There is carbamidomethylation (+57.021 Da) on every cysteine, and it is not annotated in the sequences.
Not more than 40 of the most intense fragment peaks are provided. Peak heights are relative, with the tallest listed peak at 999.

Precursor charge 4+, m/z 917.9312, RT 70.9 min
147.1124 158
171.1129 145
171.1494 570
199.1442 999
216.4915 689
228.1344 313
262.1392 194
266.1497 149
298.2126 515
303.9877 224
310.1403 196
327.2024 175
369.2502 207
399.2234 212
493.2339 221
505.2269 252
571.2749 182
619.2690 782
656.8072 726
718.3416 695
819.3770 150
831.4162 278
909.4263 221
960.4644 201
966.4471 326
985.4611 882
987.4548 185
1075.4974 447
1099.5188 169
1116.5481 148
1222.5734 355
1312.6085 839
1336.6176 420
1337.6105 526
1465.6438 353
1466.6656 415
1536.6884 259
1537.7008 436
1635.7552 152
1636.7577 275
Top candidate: GGIVEDPAAQVEGQDHAQEPVSAAPTEPFDNTTYK
P(correct): 60%
Observed mass: 3667.696 Da
Assignments:
147.1124 → y1
228.1344 → b3
327.2024 → b4
399.2234 → internal-GIVE
493.2339 → y8^2
571.2749 → b6
656.8072 → y11^2
966.4471 → b19^2
985.4611 → y8
1099.5188 → b22-NH3^2
1312.6085 → y11
1466.6656 → b15

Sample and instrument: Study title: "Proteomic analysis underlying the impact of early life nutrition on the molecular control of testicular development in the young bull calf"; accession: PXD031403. Sample origin: Bos taurus. Experimental condition: material: testes parenchyma. The enzyme used for digestion was trypsin. Instrument: Q Exactive, HCD.